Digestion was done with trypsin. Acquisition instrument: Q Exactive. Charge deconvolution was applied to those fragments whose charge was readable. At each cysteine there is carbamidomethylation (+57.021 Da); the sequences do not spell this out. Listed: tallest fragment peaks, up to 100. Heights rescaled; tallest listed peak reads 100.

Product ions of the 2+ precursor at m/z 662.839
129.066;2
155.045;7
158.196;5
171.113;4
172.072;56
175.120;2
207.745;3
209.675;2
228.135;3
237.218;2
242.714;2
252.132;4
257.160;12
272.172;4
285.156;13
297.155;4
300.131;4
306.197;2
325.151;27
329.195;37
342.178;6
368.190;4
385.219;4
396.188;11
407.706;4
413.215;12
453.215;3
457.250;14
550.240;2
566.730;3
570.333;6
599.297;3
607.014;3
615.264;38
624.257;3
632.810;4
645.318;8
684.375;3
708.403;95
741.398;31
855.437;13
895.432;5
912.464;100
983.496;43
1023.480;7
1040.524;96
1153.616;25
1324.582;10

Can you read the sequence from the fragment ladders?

The neutral mass is 1323.663 Da for the 2+ precursor at m/z 662.839.

y-ion ladder, read starting at the C-terminus, from H2O plus a proton (19.018):
y1 175.120: +156.102 = R
y2 272.172: +97.052 = P
y3 329.195: +57.023 = G
y4 457.250: +128.055 = Q
y5 570.333: +113.083 = L/I
y6 684.375: +114.042 = N
y7 741.398: +57.023 = G
y8 855.437: +114.039 = N
y9 912.464: +57.027 = G
y10 983.496: +71.032 = A
y11 1040.524: +57.028 = G
y12 1153.616: +113.092 = L/I
Step from the final y ion to the whole peptide (MH+): 171.05 = tentatively G + N, order unknown

b series read N-terminus first; origin at a proton (1.007):
b2 172.072: +171.065 = tentatively G + N, order unknown
b3 285.156: +113.084 = L/I
b4 342.178: +57.022 = G
b5 413.215: +71.037 = A

Together the steps give <171.065>LGAGNGNLQGPR, with each open stretch written as its mass. Any L could be I.

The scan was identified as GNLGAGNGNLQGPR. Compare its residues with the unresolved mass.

171.065 Da is GN, whose residues add up to 171.064.
Whole peptide: calculated 1323.664 Da, measured 1323.663.

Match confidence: 99%
Explained peaks:
mz,ion
129.066,int. GA
155.045,b2-17
171.113,int. LG
172.072,b2
175.120,y1
228.135,int. NL
257.160,a3
272.172,y2
285.156,b3
300.131,int. GAGN
325.151,b4-17
329.195,y3
342.178,b4
385.219,a5
396.188,b5-17
413.215,b5
453.215,b6-17
457.250,y4
570.333,y5
684.375,y6
741.398,y7
855.437,y8
895.432,y9-17
912.464,y9
983.496,y10
1023.480,y11-17
1040.524,y11
1153.616,y12